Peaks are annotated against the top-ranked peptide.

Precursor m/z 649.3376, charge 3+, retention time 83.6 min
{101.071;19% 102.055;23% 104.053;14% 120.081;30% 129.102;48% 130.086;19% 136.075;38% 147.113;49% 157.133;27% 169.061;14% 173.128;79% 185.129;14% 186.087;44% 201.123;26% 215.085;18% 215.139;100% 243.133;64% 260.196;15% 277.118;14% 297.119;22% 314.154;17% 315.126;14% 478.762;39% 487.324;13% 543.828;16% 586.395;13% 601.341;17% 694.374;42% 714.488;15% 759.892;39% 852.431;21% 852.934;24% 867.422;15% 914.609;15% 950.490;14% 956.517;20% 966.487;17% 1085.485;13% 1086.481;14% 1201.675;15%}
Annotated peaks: 147.113 = y1 +K | 260.196 = y2 +I | 487.324 = y4 +NL | 586.395 = y5 +V | 714.488 = y6 +K | 914.609 = y8 +SI | 543.828 = y10 2+ +GN[Deamidated] | 1201.675 = y11 +D | 601.341 = y11 2+ | 694.374 = y13 2+ +GE | 759.892 = y14 2+ +M | 852.431 = y16 2+ +GQ | 243.133 = b2 +LE | 129.102 = y1-H2O | 130.086 = y1-NH3 | 215.139 = a2 | 173.128 = SI-CO internal | 186.087 = GQ internal | 201.123 = SI internal | 297.119 = EGQ-H2O internal | 315.126 = EGQ internal | 101.071 = immonium Q | 102.055 = immonium E | 104.053 = immonium M | 852.934 = y16 2+ isotope
Proposed sequence: LEGQMGEDGN[Deamidated]SIKVNLIK (0.95)
Modified residues: deamidation on N10
Molecular formula: C82H140N22O30S
Monoisotopic mass: 1944.9826 Da
Explained intensity: 72%
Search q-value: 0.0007
Stretches of unproven order: L1-E2, G3-Q4, G6-E7, G9-N10, S11-I12, N15-L16

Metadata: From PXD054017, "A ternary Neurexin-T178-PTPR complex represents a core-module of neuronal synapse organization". The study covers Mus musculus and Rattus norvegicus. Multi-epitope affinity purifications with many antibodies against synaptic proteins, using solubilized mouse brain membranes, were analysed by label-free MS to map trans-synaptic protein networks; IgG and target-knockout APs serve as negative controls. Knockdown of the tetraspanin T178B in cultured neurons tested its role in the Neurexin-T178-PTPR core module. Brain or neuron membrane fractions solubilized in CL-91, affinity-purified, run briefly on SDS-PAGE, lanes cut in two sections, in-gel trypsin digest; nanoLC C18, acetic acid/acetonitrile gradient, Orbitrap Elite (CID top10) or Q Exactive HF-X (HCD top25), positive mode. Sample conditions: material: brain membrane fraction; treatment: none (input membranes); method: Q Exactive HF-X, HCD top25. The protein sample was treated with trypsin for digestion. Fragmentation mode: HCD.